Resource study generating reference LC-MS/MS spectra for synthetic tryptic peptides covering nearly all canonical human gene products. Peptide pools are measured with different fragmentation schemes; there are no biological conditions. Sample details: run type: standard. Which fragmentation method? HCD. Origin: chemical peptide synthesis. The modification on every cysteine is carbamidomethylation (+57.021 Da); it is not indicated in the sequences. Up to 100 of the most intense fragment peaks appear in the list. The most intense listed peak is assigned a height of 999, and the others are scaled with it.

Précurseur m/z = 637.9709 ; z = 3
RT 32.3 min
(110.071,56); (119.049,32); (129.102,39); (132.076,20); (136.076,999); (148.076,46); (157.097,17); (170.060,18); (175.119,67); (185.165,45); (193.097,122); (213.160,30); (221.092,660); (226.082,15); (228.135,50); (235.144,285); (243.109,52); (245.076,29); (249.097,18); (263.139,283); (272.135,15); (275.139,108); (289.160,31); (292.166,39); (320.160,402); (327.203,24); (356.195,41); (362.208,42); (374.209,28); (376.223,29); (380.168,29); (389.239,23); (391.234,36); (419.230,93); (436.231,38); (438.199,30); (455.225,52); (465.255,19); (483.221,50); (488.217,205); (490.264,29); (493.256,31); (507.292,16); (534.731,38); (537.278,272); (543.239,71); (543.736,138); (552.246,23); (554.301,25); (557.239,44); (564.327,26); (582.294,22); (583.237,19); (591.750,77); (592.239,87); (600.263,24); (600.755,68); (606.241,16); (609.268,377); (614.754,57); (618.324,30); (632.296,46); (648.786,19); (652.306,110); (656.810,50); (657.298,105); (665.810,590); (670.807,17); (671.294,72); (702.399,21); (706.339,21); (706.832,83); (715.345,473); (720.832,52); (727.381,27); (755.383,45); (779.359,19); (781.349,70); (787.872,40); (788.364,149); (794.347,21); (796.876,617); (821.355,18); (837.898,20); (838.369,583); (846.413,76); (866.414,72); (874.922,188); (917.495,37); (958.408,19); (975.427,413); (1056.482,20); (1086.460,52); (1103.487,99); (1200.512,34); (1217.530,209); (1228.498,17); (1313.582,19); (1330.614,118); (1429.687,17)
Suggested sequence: YGVYVINQHGEDTFNR (very high, 99%)
Modifications: none
Theoretical neutral mass: 1910.8911 Da
Bonds covered: 15 of 15
Order taken from the database: none
Explained peaks: imm. H 110.071, internal GV-CO 129.102, imm. Y 136.076, internal GV 157.097, y1 175.119, internal VI-CO 185.165, a2 193.097, internal VI 213.160, b2 221.092, internal IN 228.135, internal VY-CO 235.144, internal NQ 243.109, internal ED 245.076, internal VY 263.139, y2-NH3 272.135, y2 289.160, a3 292.166, b3 320.160, internal VIN 327.203, internal INQ 356.195, internal VYV 362.208, internal YVI 376.223, internal NQH 380.168, internal GVYV 419.230, y3 436.231, b4 483.221, y8^2+ 488.217, internal YVIN 490.264, y4 537.278, y9-H2O^2+ 543.239, y9-NH3^2+ 543.736, y9^2+ 552.246, a5 554.301, b5 582.294, y10-H2O^2+ 600.263, y10-NH3^2+ 600.755, y10^2+ 609.268, precursor-NH3^3+ 632.296, y5 652.306, y11-H2O^2+ 656.810, y11-NH3^2+ 657.298, y11^2+ 665.810, y12-H2O^2+ 706.339, y12-NH3^2+ 706.832, y12^2+ 715.345, y6 781.349, y13-H2O^2+ 787.872, y13-NH3^2+ 788.364, y13^2+ 796.876, y14-NH3^2+ 837.898, y7 838.369, y14^2+ 846.413, y15-NH3^2+ 866.414, y15^2+ 874.922, y8-NH3 958.408, y8 975.427, y9-NH3 1086.460, y9 1103.487, y10-NH3 1200.512, y10 1217.530, y11-NH3 1313.582, y11 1330.614, y12 1429.687